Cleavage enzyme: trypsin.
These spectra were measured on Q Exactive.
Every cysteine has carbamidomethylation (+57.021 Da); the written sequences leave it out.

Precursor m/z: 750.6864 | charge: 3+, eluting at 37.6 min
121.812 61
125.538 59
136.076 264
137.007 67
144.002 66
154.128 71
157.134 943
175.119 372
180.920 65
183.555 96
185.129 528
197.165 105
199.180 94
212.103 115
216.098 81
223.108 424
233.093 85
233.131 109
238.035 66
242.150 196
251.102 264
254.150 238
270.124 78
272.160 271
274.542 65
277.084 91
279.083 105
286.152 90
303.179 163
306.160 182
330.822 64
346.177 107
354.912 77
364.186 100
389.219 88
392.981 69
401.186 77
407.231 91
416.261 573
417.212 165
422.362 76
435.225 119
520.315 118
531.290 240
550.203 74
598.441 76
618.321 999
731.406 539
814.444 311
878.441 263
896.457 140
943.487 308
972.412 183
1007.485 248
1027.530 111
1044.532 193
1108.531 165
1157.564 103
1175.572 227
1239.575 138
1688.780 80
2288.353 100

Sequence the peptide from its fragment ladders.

The uncharged mass of the precursor at m/z 750.6864 (3+) is 2249.037 Da.

y ladder, read from the C-terminal end, beginning with water plus a proton (19.018):
y1 175.119: +156.101 = R
y2 303.179: +128.060 = Q
y3 416.261: +113.082 = L/I
y4 531.290: +115.029 = D
y5 618.321: +87.031 = S
y6 731.406: +113.085 = L/I
y7 878.441: +147.035 = M(+15.99)
y8 1007.485: +129.044 = E
y9 1108.531: +101.046 = T
y10 1239.575: +131.044 = M
Step from the last y ion to MH+: 1010.47 = unidentified residues

b-ion ladder, read starting at the N-terminus, from a single proton (1.007):
b2 185.129: +184.122 = tentatively A + L/I, order unknown
b3 272.160: +87.031 = S
b4 435.225: +163.065 = Y

Between the cleavages of b 435.225 and y 1239.575, by the precursor mass: 576.25 = unidentified residues

The steps fix <gap 184.122>SY<gap 576.25>MTEM[Oxidation]LSDLQR, where a mass stands for residues that they leave open. L is written for L/I.

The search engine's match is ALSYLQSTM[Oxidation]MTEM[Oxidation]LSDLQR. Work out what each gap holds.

184.122 = AL (calculated 184.121)
576.25 = LQSTM[Oxidation] (calculated 576.258)
The peptide's calculated mass is 2249.038 Da.

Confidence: fairly high, 95%
Fragment matches: 175.119 y1, 303.179 y2, 416.261 y3, 531.290 y4, 618.321 y5, 731.406 y6, 878.441 y7, 1007.485 y8, 1108.531 y9, 1239.575 y10, 185.129 b2, 272.160 b3, 435.225 b4, 286.152 y2-NH3, 814.444 y7-CH4SO, 943.487 y8-CH4SO, 1044.532 y9-CH4SO, 1175.572 y10-CH4SO, 254.150 b3-H2O, 417.212 b4-H2O, 157.134 a2, 407.231 a4, 216.098 int. QS, 223.108 int. SY-CO, 233.093 int. SY-H2O, 242.150 int. LQ, 251.102 int. SY, 277.084 int. EM[Oxidation], 279.083 int. M[Oxidation]M, 346.177 int. LSY-H2O, 364.186 int. LSY, 136.076 Y immonium